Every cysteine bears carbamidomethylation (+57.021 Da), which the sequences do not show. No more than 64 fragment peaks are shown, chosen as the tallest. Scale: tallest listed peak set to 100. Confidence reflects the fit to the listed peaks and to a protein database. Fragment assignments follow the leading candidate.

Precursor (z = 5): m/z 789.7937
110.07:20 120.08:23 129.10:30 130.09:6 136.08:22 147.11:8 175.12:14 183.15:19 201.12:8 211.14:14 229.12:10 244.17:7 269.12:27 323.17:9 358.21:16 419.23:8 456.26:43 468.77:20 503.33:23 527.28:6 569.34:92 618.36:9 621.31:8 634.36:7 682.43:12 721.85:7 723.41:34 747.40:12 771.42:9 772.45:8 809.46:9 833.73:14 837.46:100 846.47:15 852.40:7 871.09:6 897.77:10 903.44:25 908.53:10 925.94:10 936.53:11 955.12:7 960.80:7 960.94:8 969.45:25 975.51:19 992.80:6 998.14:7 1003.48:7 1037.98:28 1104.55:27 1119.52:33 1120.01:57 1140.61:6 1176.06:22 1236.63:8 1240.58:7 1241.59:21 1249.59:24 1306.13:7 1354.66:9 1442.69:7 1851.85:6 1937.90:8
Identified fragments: {"immonium H": 110.07, "immonium F": 120.08, "immonium Y": 136.08, "y1": 175.12, "int IP-CO": 183.15, "int DI-CO": 201.12, "int IP": 211.14, "int DI": 229.12, "int PGN": 269.12, "int PIF": 358.21, "b8++": 419.23, "b4": 456.26, "b9++": 468.77, "y4": 503.33, "b5": 569.34, "y5": 618.36, "y10++": 621.31, "int PIFIY": 634.36, "y12++": 721.85, "b7": 723.41, "y6": 747.40, "int PIFIYH": 771.42, "a8": 809.46, "b8": 837.46, "y7": 846.47, "y14++": 852.40, "y21+++": 871.09, "y22+++": 903.44, "a9": 908.53, "y15++": 925.94, "b9": 936.53, "y16-NH3++": 960.94, "y16++": 969.45, "y8": 975.51, "y25+++": 1003.48, "y17++": 1037.98, "y9": 1104.55, "y18++": 1119.52, "y18++ M+1": 1120.01, "y19++": 1176.06, "b12": 1236.63, "y20-H2O++": 1240.58, "y20++": 1249.59, "y21++": 1306.13, "y22++": 1354.66, "y12": 1442.69, "y16": 1937.90}
Peptide: IRADIPGNVEGNPIFIYHSFFNSNHEEVEDLKSR as its M+1 isotope
Confidence: 0.90
Runners-up: none
Chemical formula: C176H263N49O55
Monoisotopic mass: 3942.9289 Da
Bond coverage: 23 of 33
Neutral mass: 3943.932 Da (M+1 peak)
Order not shown by the fragments: I1-D4, P6-G7, E10-N12, F21-N22, S23-N24, L31-S33

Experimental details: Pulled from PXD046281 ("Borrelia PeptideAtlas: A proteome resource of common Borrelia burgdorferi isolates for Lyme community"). Origin (species): Borreliella burgdorferi. Recorded for this sample: run type: fraction series; strain: B31-5A4; extract: total proteome, high pH reversed-phase fractionation; fraction: fraction 8.